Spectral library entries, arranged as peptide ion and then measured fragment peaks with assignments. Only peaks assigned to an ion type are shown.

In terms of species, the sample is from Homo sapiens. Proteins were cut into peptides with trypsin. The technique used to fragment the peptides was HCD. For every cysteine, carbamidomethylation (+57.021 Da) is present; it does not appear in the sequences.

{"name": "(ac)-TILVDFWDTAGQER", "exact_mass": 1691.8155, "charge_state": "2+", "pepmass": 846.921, "peak_list": [[120.082, 21, "imm. F"], [159.093, 21, "imm. W"], [175.120, 90, "y1"], [185.166, 25, "internal LV-CO"], [199.182, 19, "internal IL-CO"], [213.161, 23, "internal LV"], [227.178, 18, "internal IL"], [239.140, 797, "b2-H2O"], [257.151, 408, "b2"], [304.162, 99, "y2"], [328.189, 160, "internal LVD"], [342.241, 175, "a3"], [362.175, 13, "internal VDF"], [370.236, 999, "b3"], [432.222, 63, "y3"], [441.274, 29, "internal ILVD"], [469.305, 396, "b4"], [489.244, 273, "y4"], [560.278, 112, "y5"], [584.334, 149, "b5"], [661.329, 426, "y6"], [731.406, 25, "b6"], [758.340, 24, "y7-H2O"], [776.359, 488, "y7"], [944.434, 21, "y8-H2O"], [945.412, 27, "y8-NH3"], [962.436, 539, "y8"], [1109.509, 353, "y9"], [1207.503, 53, "y10-NH3"], [1224.535, 796, "y10"], [1305.596, 25, "y11-H2O"], [1323.604, 362, "y11"], [1436.685, 54, "y12"]]}
Est. probability: 99%

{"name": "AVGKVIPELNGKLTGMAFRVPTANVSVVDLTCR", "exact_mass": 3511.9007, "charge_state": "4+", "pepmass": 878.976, "peak_list": [[254.150, 41, "internal LTG-H2O"], [272.160, 46, "internal LTG"], [285.191, 208, "internal VGK"], [338.217, 35, "b4-H2O"], [340.187, 122, "internal IPE"], [356.228, 122, "b4"], [398.277, 170, "internal GKVI"], [437.286, 139, "b5-H2O"], [454.231, 110, "internal PELN"], [455.296, 454, "b5"], [540.385, 56, "a6"], [549.280, 453, "y4"], [568.382, 532, "b6"], [639.346, 225, "internal PELNGK"], [660.401, 37, "b13^2+"], [664.309, 233, "y5"], [763.375, 381, "y6"], [794.475, 120, "b8"], [822.453, 50, "b24^3+"], [862.442, 186, "y7"], [917.479, 103, "y16^2+"], [949.476, 477, "y8"], [953.001, 119, "y17^2+"], [982.522, 755, "y27^3+"], [1018.532, 125, "y18^2+"], [1020.218, 210, "y28^3+"], [1038.022, 38, "y19-H2O^2+"], [1047.035, 590, "y19^2+"], [1097.557, 999, "y20^2+"], [1145.590, 52, "y21-NH3^2+"], [1154.099, 749, "y21^2+"], [1162.583, 109, "y10"], [1246.658, 157, "y23^2+"], [1303.672, 130, "y24^2+"], [1414.716, 49, "y13-NH3"], [1431.714, 154, "y13"], [1473.273, 262, "y27^2+"]]}
Est. probability: 90%

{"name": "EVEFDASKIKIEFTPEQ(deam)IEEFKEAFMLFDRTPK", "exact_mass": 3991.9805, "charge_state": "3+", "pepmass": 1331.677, "peak_list": [[120.080, 194, "imm. F"], [129.102, 343, "y1-H2O"], [199.107, 123, "internal TP"], [201.122, 620, "a2"], [211.107, 250, "b2-H2O"], [216.133, 160, "internal SK"], [227.102, 127, "internal PE"], [229.117, 417, "b2"], [244.165, 240, "y2"], [277.117, 177, "internal EF"], [340.148, 281, "b3-H2O"], [345.212, 123, "y3"], [358.159, 463, "b3"], [374.133, 221, "internal EFD-H2O"], [392.143, 244, "internal EFD"], [463.181, 148, "internal EFDA"], [501.312, 806, "y4"], [602.243, 266, "b5-H2O"], [616.339, 130, "y5"], [620.255, 172, "b5"], [673.281, 117, "b6-H2O"], [691.290, 225, "b6"], [763.408, 413, "y6"], [778.317, 231, "b7"], [815.421, 196, "y13^2+"], [876.492, 240, "y7"], [906.421, 181, "b8"], [992.509, 128, "y16-NH3^2+"], [1001.494, 383, "b9-H2O"], [1007.519, 236, "y8"], [1019.502, 567, "b9"], [1057.030, 175, "y17-NH3^2+"], [1130.567, 131, "b10-NH3"], [1147.596, 127, "b10"], [1148.603, 169, "b10 iso1"], [1154.596, 319, "y9"], [1155.600, 333, "y9 iso1"], [1169.584, 160, "y19-H2O^2+"], [1178.581, 783, "y19^2+"], [1225.633, 526, "y10"], [1229.101, 230, "y20^2+"], [1260.693, 132, "b11"], [1261.693, 159, "b11 iso1"], [1302.637, 205, "y21^2+"], [1325.998, 999, "prec-NH3^3+"], [1337.675, 125, "y11-NH3"], [1354.676, 729, "y11"], [1355.680, 788, "y11 iso1"], [1358.169, 162, "y22-H2O^2+"], [1367.159, 389, "y22^2+"], [1375.696, 132, "b23-H2O^2+"], [1384.700, 158, "b23^2+"], [1389.730, 175, "b12"], [1423.703, 413, "y23^2+"], [1479.239, 195, "y24-NH3^2+"], [1482.771, 339, "y12"], [1483.772, 406, "y12 iso1"], [1487.752, 776, "y24^2+"], [1544.302, 371, "y25^2+"], [1620.824, 279, "b14-NH3"], [1629.834, 330, "y13"], [1630.844, 411, "y13 iso1"], [1637.832, 205, "b14"], [1746.869, 139, "b29^2+"], [1758.872, 222, "y14"], [1759.885, 294, "y14 iso1"], [1887.947, 177, "y15"]]}
Est. probability: 99%